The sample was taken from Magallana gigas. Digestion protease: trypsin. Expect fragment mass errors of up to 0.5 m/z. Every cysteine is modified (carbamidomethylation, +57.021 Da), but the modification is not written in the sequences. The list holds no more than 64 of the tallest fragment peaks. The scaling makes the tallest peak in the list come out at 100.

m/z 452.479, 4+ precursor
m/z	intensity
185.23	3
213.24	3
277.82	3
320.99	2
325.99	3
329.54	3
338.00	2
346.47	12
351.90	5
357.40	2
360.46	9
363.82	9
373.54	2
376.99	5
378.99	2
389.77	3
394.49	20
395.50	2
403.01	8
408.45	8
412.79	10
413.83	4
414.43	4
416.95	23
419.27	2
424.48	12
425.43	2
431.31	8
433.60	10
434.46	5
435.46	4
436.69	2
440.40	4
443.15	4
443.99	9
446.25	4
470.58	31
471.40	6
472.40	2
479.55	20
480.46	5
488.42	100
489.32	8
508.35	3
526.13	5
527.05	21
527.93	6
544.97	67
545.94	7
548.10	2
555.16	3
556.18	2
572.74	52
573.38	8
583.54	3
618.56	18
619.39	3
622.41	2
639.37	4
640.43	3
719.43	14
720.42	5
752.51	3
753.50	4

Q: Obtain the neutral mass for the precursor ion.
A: The m/z less the proton mass (1.00728), all multiplied by 4, is 1805.887 Da.

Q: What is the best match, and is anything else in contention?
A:
1. KDLTNFIQMHYSPGR | 98%

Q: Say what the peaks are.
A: {"b6(2+)": 360.46, "y9(3+)": 363.82, "y10(3+)": 412.79, "b7(2+)": 416.95, "y7(2+)": 424.48, "y8(2+)": 488.42, "y9(2+)": 544.97, "y10(2+)": 618.56, "b6": 719.43, "b6 iso1": 720.42}

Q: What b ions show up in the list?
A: b6 and b7.